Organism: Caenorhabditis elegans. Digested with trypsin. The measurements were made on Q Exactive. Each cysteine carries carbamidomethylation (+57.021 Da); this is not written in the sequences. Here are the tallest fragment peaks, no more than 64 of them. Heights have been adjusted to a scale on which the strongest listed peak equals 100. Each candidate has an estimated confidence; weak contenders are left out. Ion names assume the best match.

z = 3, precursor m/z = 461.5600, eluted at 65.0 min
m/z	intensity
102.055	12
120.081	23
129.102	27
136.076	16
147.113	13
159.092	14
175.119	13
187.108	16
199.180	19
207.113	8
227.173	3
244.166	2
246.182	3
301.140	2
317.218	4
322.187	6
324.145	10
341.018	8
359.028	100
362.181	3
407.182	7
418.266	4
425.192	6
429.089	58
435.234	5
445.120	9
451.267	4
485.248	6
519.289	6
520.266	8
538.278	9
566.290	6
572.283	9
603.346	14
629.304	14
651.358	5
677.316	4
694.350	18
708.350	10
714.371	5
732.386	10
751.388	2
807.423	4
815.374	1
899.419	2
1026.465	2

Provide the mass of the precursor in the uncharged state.
1381.658 Da = 3 × (m/z − 1.00728).

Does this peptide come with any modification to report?
None to report.

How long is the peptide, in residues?
Peptide length = 11 residues.

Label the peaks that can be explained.
y1+ +R (175.119) | y2+ +F (322.187) | y3+ +Y (485.248) | y4+ +S (572.283) | y5+ +G (629.304) | y6+ +W (815.374) | y8+ +PN (1026.465) | imm(F) (120.081) | imm(Y) (136.076) | imm(W) (159.092)

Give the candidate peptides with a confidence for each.
NNKPNWGSYFR, firm, 99%
Further peaks fit a co-eluting peptide: WHTLIEANTAVK (3+), giving y1+ (147.113) | y2+ (246.182) | y3+ (317.218) | b2+ (324.145) | y4+ (418.266) | b3+ (425.192) | b4+ (538.278) | y6+ (603.346) | b5+ (651.358) | y7+ (732.386)